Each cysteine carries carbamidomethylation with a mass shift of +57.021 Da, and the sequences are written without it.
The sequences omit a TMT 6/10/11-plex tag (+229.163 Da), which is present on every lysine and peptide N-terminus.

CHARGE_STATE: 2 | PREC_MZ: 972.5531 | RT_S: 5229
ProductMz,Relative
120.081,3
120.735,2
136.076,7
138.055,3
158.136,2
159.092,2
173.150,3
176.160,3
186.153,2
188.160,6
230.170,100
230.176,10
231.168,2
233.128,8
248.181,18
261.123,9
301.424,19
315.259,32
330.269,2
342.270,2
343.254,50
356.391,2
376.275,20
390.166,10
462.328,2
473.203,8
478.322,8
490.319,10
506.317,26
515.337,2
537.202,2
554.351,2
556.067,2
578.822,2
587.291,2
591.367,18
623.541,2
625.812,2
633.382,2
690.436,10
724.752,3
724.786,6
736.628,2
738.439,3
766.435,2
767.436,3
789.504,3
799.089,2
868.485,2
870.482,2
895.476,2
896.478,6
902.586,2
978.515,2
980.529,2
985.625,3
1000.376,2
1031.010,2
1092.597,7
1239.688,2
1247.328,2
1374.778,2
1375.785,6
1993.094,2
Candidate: IYPYEM(ox)LVVTNK (confidence 0.99)
Calculated monoisotopic mass: 1943.0844 Da | Precursor error: +3.7 ppm | Bond coverage: 10 of 11 | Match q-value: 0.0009 | Protein's organism: Mus musculus | Order taken from the database: P3-Y4
Assigned peaks: imm. Y at 136.076 | tag ion at 230.170 | a1 at 315.259 | b1 at 343.254 | y1 at 376.275 | internal-PYE at 390.166 | a2 at 478.322 | y2 at 490.319 | b2 at 506.317 | internal-PYEM(ox) at 537.202 | y3 at 591.367 | y4 at 690.436 | a4 at 738.439 | b4 at 766.435 | y5 at 789.504 | b5 at 895.476 | y6 at 902.586 | b6-CH4SO at 978.515 | y7-CH4SO at 985.625 | y10-CH4SO at 1374.778

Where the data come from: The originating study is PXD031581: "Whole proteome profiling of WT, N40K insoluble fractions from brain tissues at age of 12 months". Biological source: Mus musculus. Sample details: run type: fraction series; material: hippocampus; time: 12 months of age; extract: RIPA-insoluble fraction (8 M urea, 2% SDS); tmt mix: wild type and N40K transgenic; fraction: 30. Digest: trypsin. Fragmentation by HCD; spectra measured on Q Exactive HF.